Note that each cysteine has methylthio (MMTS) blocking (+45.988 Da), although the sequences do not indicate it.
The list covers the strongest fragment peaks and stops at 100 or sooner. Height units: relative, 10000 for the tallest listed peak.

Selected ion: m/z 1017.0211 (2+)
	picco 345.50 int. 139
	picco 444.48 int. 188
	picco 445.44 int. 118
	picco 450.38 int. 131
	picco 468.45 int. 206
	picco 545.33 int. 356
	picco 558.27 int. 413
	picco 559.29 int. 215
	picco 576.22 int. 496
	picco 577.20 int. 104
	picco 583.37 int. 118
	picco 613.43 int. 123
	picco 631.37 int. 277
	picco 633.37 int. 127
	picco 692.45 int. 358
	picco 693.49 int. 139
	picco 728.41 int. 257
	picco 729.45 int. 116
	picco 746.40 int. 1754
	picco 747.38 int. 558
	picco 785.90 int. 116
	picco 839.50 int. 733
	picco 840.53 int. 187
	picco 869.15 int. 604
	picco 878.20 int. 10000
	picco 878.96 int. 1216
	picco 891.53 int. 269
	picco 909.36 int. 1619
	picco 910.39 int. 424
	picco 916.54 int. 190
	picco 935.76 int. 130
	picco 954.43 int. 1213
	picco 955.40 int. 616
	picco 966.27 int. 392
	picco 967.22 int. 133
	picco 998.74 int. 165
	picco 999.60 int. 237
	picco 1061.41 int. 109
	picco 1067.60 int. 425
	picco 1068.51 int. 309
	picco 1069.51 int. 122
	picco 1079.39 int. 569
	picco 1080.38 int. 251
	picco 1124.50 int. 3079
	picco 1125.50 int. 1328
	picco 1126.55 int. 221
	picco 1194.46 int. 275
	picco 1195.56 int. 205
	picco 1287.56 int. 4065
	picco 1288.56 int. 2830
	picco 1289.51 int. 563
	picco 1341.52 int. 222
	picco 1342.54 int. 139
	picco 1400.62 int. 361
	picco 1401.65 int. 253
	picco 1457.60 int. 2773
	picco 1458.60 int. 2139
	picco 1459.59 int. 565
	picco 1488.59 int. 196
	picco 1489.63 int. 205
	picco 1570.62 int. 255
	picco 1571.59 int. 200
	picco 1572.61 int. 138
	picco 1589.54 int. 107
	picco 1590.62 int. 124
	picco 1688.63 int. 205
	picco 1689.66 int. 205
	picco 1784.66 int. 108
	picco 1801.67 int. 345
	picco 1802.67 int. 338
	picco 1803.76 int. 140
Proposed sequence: YDPSIGIYGLDFFTVLGR [0.99]
Modifications: none
Molecular formula: C97H141N21O27
Monoisotopic mass: 2032.0306 Da
Precursor error: -1.4 ppm
Bonds covered: 13 of 17
Taxon: Bemisia tabaci
Observed mass: 2032.028 Da
Annotated peaks:
y5	545.33
y6	692.45
y7	839.50
y8	954.43
y9	1067.60
y10	1124.50
y11	1287.56
y12	1400.62
y13	1457.60
y14	1570.62
y16²⁺	878.20
b5	576.22
b7	746.40
b8	909.36
b9	966.27
b10	1079.39
b11	1194.46
b12	1341.52
b13	1488.59
b15	1688.63
b16	1801.67
b5-H2O	558.27
b7-H2O	728.41
b8-H2O	891.53
b5 isotope	577.20
y6 isotope	693.49
b7-H2O isotope	729.45
b7 isotope	747.38
y7 isotope	840.53
b8 isotope	910.39
y8 isotope	955.40
b9 isotope	967.22
y9 isotope	1068.51
b10 isotope	1080.38
y10 isotope	1125.50
b11 isotope	1195.56
y11 isotope	1288.56
b12 isotope	1342.54
y12 isotope	1401.65
y13 isotope	1458.60
b13 isotope	1489.63
b15 isotope	1689.66
b16 isotope	1802.67

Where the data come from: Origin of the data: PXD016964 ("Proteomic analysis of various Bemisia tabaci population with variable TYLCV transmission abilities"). This sample is of Bemisia tabaci origin. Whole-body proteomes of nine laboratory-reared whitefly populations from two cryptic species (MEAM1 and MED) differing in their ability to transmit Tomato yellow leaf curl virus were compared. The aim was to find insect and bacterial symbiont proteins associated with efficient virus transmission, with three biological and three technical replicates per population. Adults ground in liquid nitrogen, TCA-acetone precipitation, urea solubilisation, DTT reduction, MMTS blocking, trypsin digestion, SPE desalting; nanoLC C18 on LTQ Orbitrap Velos, top-10 DDA, triplicate injections with blanks. Experimental condition: material: whole adult insects; medium: cotton seedlings. The proteins underwent trypsin digestion. The instrument used was LTQ Orbitrap Velos. Expect fragment mass errors of up to 0.5 m/z.